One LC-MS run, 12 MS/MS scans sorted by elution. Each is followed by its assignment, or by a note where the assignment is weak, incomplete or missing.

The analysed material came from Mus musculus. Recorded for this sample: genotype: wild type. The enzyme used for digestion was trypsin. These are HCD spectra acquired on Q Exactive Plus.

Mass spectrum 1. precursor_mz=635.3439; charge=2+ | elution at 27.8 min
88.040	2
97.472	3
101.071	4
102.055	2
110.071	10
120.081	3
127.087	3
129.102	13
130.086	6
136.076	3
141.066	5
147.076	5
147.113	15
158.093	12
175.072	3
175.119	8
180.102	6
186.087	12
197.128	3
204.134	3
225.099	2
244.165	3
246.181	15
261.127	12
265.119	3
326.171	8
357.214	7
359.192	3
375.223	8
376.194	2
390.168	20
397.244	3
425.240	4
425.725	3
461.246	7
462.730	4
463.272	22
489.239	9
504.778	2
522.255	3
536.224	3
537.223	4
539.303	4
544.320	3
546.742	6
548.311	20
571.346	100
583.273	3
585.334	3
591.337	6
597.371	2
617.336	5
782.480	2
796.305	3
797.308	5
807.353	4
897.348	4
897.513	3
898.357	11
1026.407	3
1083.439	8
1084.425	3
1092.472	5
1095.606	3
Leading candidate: SSPTDK[Carbamidomethyl]HTLVK
Chance of being right: 70%
Peak identities:
147.11	y1
246.18	y2
597.37	y5
782.48	y6
897.51	y7
1095.61	y9
548.31	y9++
175.07	b2
129.10	y1-H2O
130.09	y1-NH3
539.30	y9-H2O++
147.08	a2
88.04	imm D
110.07	imm H

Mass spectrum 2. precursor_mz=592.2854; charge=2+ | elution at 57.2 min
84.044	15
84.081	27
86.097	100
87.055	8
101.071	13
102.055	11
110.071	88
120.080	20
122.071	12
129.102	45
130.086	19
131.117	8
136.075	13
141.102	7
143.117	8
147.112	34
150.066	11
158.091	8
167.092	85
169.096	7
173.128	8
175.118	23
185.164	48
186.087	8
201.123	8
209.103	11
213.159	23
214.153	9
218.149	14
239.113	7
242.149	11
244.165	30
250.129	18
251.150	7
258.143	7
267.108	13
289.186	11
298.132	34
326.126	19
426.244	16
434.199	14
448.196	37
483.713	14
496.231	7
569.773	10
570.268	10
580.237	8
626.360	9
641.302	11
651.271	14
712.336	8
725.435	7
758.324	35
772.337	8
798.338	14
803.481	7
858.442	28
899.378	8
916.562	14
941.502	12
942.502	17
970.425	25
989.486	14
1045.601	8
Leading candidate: H[Carbamidomethyl]MGLFDHAAK
Chance of being right: 60%
Other possibilities: [Carbamidomethyl]-HMGLFDHAAK (30%)
Too few site-determining ions to place the modification firmly.
Peak identities for the first candidate:
147.11	y1
218.15	y2
289.19	y3
426.24	y4
858.44	y8
989.49	y9
326.13	b2
496.23	b4
758.32	b6
448.20	b7++
483.71	b8++
129.10	y1-H2O
130.09	y1-NH3
201.12	y2-NH3
167.09	a1
298.13	a2
209.10	int HA
84.08	imm K-NH3
86.10	imm L/I
110.07	imm H
120.08	imm F

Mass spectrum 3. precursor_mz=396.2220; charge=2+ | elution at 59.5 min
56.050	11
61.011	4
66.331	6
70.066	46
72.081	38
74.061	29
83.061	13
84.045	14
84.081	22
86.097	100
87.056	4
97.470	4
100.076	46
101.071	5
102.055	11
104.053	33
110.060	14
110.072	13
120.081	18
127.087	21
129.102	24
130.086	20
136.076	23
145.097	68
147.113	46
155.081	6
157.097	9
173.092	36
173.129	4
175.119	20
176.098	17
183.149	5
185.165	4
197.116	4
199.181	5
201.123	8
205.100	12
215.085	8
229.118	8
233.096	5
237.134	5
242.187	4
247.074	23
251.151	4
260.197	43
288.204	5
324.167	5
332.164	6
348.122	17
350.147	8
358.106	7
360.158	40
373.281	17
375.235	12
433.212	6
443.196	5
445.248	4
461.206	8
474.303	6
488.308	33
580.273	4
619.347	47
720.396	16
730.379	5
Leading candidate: ATMDIIK
Chance of being right: 99%
Error: +4.5 ppm | Cleavages seen: 6 of 6 | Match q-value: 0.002
Peak identities:
147.11	y1
260.20	y2
373.28	y3
488.31	y4
619.35	y5
720.40	y6
173.09	b2
129.10	y1-H2O
130.09	y1-NH3
242.19	y2-H2O
155.08	b2-H2O
145.10	a2
201.12	int DI-CO
205.10	int TM-CO
215.09	int TM-H2O
229.12	int DI
233.10	int TM
247.07	int MD
348.12	int TMD
360.16	int MDI
461.21	int TMDI
74.06	imm T
84.08	imm K-NH3
86.10	imm L/I
104.05	imm M

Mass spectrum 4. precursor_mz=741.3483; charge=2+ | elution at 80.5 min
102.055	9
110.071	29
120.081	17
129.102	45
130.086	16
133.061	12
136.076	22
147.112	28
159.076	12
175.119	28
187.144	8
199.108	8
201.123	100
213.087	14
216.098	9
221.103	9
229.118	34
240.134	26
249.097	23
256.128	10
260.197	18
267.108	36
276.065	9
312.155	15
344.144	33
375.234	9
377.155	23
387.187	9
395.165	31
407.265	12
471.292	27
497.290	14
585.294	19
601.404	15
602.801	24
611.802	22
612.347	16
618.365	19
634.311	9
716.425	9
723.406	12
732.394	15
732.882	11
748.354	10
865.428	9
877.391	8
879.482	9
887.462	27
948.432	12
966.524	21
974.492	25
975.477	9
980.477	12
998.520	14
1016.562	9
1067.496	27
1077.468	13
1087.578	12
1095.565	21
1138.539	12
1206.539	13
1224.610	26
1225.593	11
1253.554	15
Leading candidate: DLN[Deamidated]ASDNNTEFLK
Chance of being right: 80%
Other possibilities: DLNASDNNTEFLK as its M+1 isotope (10%)
The 1 Da shift has two readings: isotope or deamidation.
Peak identities for the first candidate:
147.11	y1
260.20	y2
407.27	y3
1067.50	y9
1138.54	y10
1253.55	y11
229.12	b2
344.14	b3
129.10	y1-H2O
130.09	y1-NH3
201.12	a2
387.19	int LN[Deamidated]AS
102.06	imm E
120.08	imm F

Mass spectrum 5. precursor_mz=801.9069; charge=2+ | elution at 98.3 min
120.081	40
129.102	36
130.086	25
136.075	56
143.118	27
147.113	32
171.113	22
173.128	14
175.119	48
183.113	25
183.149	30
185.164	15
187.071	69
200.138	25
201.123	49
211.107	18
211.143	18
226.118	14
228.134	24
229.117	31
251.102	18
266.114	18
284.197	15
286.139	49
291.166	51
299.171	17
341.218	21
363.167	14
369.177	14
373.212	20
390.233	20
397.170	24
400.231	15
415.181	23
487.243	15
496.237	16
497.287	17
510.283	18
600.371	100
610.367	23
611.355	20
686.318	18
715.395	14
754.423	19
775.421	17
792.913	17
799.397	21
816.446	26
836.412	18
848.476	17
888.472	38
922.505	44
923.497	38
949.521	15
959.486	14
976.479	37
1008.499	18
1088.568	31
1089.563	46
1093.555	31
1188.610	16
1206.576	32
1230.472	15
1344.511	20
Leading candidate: not identified

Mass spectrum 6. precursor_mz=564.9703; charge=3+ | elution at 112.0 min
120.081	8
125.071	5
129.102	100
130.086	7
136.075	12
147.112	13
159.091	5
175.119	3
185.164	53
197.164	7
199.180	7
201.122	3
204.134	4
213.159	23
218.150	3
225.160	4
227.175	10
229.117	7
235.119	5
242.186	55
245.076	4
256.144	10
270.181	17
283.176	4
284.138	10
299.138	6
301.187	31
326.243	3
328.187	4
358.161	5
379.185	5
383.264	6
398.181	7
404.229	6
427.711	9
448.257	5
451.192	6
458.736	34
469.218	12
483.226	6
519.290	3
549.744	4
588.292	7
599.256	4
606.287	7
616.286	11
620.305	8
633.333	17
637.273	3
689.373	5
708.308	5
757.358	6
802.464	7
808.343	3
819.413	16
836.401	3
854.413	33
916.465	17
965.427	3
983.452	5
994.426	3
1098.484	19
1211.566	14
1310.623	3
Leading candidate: [Carbamidomethyl]-VLLVIDEPHTDWAK
Chance of being right: 65%
Peak identities:
147.11	y1
218.15	y2
404.23	y3
620.31	y5
757.36	y6
379.19	y6++
854.41	y7
427.71	y7++
983.45	y8
1098.48	y9
549.74	y9++
1211.57	y10
606.29	y10++
1310.62	y11
270.18	b2
383.26	b3
130.09	y1-NH3
201.12	y2-NH3
836.40	y7-H2O
483.23	y8-H2O++
129.10	a1
242.19	a2
185.16	int LV-CO
199.18	int LL-CO
213.16	int LV
227.18	int LL
229.12	int ID
235.12	int PH
245.08	int DE
326.24	int LLV
328.19	int VID
358.16	int IDE
451.19	int PHTD
637.27	int PHTDW
708.31	int PHTDWA
159.09	imm W

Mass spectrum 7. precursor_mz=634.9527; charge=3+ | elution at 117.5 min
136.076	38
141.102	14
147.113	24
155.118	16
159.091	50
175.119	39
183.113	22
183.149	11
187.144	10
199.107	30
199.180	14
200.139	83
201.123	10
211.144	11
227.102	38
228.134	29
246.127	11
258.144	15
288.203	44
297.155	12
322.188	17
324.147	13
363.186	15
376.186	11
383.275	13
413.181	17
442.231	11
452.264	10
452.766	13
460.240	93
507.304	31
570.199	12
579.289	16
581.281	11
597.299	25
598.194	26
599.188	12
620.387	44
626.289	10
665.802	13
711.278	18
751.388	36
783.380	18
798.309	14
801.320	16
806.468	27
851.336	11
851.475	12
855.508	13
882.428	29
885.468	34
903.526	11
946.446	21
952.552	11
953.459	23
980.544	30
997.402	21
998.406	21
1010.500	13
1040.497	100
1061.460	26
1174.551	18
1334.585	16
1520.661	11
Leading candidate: [Carbamidomethyl]-VPEWC[Carbamidomethyl]LDYWHPSEK
Chance of being right: 70%
Peak identities:
147.11	y1
363.19	y3
460.24	y4
597.30	y5
783.38	y6
946.45	y7
1061.46	y8
1174.55	y9
1334.59	y10
1520.66	y11
258.14	y2-H2O
442.23	y4-H2O
579.29	y5-H2O
413.18	int PEW
801.32	int PEWC[Carbamidomethyl]LD
136.08	imm Y
159.09	imm W

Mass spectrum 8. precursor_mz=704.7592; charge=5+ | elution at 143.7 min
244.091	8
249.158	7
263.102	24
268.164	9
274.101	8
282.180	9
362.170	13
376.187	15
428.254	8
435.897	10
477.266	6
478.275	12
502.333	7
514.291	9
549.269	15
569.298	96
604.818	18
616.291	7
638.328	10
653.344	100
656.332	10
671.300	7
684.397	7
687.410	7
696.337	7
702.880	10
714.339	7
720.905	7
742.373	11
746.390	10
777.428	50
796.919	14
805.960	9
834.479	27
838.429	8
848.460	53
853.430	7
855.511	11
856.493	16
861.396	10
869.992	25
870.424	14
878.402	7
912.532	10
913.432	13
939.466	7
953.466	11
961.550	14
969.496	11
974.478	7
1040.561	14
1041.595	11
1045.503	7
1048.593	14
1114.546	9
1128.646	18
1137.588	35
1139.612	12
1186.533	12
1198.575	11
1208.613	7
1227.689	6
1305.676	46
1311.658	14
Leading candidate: GDTPASAASTGAAQIISAAGDTLSVPAPAVQHEDTIK as its M+1 isotope
Chance of being right: 90%
Cleavages seen: 12 of 36 | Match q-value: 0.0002
Peak identities:
742.37	y6
870.42	y7
969.50	y8
1137.59	y10
569.30	y10++
1208.61	y11
604.82	y11++
1305.68	y12
653.34	y12++
435.90	y12+++
702.88	y13++
746.39	y14++
939.47	y18++
274.10	b3
671.30	b8
1186.53	b14
1045.50	y21-NH3++
244.09	int AGD
268.16	int VPA

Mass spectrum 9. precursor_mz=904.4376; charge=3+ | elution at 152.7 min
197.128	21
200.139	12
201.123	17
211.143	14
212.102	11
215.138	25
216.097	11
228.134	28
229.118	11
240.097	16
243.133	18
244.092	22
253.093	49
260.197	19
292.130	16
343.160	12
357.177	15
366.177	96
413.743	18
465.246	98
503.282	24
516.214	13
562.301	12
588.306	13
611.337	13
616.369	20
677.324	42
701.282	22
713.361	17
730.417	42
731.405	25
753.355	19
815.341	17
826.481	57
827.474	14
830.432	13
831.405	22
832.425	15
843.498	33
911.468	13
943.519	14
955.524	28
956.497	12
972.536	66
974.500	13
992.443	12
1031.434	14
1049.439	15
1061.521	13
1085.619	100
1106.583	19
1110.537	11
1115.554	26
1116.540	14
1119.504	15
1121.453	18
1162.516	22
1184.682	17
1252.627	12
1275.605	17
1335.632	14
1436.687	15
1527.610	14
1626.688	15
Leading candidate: H[Carbamidomethyl]GGEDYVFSLLTGYC[Carbamidomethyl]EPPTGVSLR
Chance of being right: 25%
Other possibilities: [Carbamidomethyl]-HGGEDYVFSLLTGYC[Carbamidomethyl]EPPTGVSLR (5%)
Too few site-determining ions to place the modification firmly.
Peak identities for the first candidate:
826.48	y8
413.74	y8++
955.52	y9
1115.55	y10
1335.63	y12
1436.69	y13
815.34	b7
1049.44	b9
1162.52	b10
1275.61	b11
1119.50	b20++
1031.43	b9-H2O
516.21	b9-H2O++

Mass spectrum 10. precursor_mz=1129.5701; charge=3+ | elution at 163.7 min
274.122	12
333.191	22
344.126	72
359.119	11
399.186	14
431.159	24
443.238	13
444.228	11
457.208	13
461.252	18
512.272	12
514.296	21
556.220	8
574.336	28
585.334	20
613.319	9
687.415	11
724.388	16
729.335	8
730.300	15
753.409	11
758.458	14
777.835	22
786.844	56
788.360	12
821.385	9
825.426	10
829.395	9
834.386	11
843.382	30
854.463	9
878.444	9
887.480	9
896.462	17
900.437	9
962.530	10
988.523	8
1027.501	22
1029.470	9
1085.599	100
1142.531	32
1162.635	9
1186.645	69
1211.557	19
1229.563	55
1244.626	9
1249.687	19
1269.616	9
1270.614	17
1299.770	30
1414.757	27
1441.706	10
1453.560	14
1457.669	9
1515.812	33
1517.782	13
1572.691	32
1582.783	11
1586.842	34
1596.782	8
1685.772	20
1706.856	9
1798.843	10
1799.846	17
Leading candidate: IC[Carbamidomethyl]TLVHTAMDSPMDLIATN[Deamidated]ITPTEALLQWK as its M+2 isotope
Chance of being right: 90%
Cleavages seen: 20 of 29
Peak identities:
333.19	y2
461.25	y3
574.34	y4
687.42	y5
758.46	y6
1085.60	y9
1186.65	y10
1414.76	y12
1515.81	y13
1586.84	y14
274.12	b2
724.39	b6
825.43	b7
896.46	b8
1027.50	b9
1142.53	b10
1229.56	b11
1457.67	b13
729.34	b13++
1572.69	b14
786.84	b14++
1685.77	b15
843.38	b15++
1798.84	b16
443.24	y3-H2O
444.23	y3-NH3
878.44	b8-H2O
1211.56	b11-H2O
777.84	b14-H2O++
834.39	b15-H2O++
344.13	int PMD
399.19	int PTEA
431.16	int MDSP
457.21	int PMDL
512.27	int PTEAL
1799.85	b16 iso1

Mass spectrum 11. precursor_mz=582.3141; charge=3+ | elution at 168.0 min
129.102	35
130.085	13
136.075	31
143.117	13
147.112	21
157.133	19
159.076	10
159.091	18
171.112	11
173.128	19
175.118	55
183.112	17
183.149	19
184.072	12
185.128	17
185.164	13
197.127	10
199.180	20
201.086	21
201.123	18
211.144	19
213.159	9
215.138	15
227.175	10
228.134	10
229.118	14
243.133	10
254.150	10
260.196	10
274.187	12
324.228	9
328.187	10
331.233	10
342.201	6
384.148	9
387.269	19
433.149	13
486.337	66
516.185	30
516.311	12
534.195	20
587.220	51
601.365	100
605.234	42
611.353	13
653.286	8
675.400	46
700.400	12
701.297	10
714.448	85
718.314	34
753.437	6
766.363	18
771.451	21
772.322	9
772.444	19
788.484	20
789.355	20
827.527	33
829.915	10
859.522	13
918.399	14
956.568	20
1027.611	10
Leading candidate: [Carbamidomethyl]-SC[Carbamidomethyl]QTALAEILDVLVR
Chance of being right: 75%
Peak identities:
175.12	y1
274.19	y2
387.27	y3
486.34	y4
601.37	y5
714.45	y6
827.53	y7
956.57	y8
1027.61	y9
433.15	b3
534.20	b4
605.23	b5
718.31	b6
789.36	b7
918.40	b8
516.19	b4-H2O
587.22	b5-H2O
701.30	b6-NH3
772.32	b7-NH3
157.13	int AL-CO
185.13	int AL
185.16	int VL-CO
199.18	int IL-CO
201.09	int AE
201.12	int LD-CO
213.16	int VL
215.14	int EI-CO
227.18	int IL
229.12	int LD
243.13	int EI
328.19	int LDV
342.20	int ILD

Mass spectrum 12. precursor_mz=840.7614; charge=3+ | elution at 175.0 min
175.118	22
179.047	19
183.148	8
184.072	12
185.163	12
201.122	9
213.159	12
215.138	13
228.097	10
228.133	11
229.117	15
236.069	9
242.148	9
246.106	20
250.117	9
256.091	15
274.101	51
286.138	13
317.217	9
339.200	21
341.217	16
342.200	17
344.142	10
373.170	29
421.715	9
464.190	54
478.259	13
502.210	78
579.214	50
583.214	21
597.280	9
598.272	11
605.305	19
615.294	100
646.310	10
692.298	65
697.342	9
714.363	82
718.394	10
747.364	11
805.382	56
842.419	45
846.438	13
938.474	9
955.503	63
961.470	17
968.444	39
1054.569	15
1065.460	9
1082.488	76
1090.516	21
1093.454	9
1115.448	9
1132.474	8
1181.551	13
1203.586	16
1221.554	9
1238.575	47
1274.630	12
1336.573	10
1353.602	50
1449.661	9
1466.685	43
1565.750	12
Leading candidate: [Carbamidomethyl]-SEVELVQLVIDGVNYLIDC[Carbamidomethyl]ER
Chance of being right: 35%
Other possibilities: SE[Carbamidomethyl]VELVQLVIDGVNYLIDC[Carbamidomethyl]ER (30%)
Too few site-determining ions to place the modification firmly.
Peak identities for the first candidate:
175.12	y1
464.19	y3
579.21	y4
692.30	y5
805.38	y6
968.44	y7
1082.49	y8
1181.55	y9
1238.58	y10
1353.60	y11
1466.69	y12
1565.75	y13
274.10	b2
373.17	b3
502.21	b4
615.29	b5
714.36	b6
842.42	b7
955.50	b8
1054.57	b9
1065.46	y8-NH3
1221.55	y10-NH3
1336.57	y11-NH3
1449.66	y12-NH3
256.09	b2-H2O
597.28	b5-H2O
938.47	b8-NH3
246.11	a2
185.16	int LV-CO
201.12	int EV-CO
213.16	int LV
228.13	int VQ
229.12	int EV
242.15	int QL
286.14	int IDG
341.22	int LVQ
342.20	int VEL